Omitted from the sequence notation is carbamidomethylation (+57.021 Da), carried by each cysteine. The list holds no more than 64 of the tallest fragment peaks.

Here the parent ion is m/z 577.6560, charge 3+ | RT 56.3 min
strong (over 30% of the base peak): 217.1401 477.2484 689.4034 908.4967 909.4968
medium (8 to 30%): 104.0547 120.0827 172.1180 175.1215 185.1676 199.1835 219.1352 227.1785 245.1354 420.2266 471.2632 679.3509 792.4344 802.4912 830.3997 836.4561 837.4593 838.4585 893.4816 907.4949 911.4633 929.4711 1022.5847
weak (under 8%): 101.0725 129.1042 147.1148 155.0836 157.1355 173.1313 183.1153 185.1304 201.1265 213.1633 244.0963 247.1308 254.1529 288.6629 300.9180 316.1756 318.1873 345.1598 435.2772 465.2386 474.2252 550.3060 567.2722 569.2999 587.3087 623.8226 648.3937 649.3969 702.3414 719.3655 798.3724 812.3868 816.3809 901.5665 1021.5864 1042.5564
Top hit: LSASDIDQVILVGGSTR
Estimated confidence: almost certain
Not ruled out: none
Modifications: none
Monoisotopic mass: 1729.9210 Da
Fragment ions:
y1 175.1215
y4 420.2266
y5 477.2484
y6++ 288.6629
y7 689.4034
y8 802.4912
y9 901.5665
b2 201.1265
b5 474.2252
b6 587.3087
b7 702.3414
b8 830.3997
b9 929.4711
b10 1042.5564
b2-H2O 183.1153
b3-H2O 254.1529
b6-H2O 569.2999
b8-H2O 812.3868
b9-H2O 911.4633
a2 173.1313
imm. Q 101.0725
Probably mixed in: MLAGMNVFIR (2+), giving b2 245.1354, b3 316.1756, y3 435.2772, y5 648.3937, y7 836.4561, y8 907.4949

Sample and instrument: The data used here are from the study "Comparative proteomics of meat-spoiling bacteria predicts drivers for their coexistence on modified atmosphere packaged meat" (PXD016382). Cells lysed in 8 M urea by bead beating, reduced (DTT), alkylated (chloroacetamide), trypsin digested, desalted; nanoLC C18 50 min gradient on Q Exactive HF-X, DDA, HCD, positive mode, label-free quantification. Sample details: material: bacterial cells; medium: meat simulation medium; time: exponential growth phase. Digestion protease: trypsin. MS2 spectra: HCD, acquired on Q Exactive HF-X.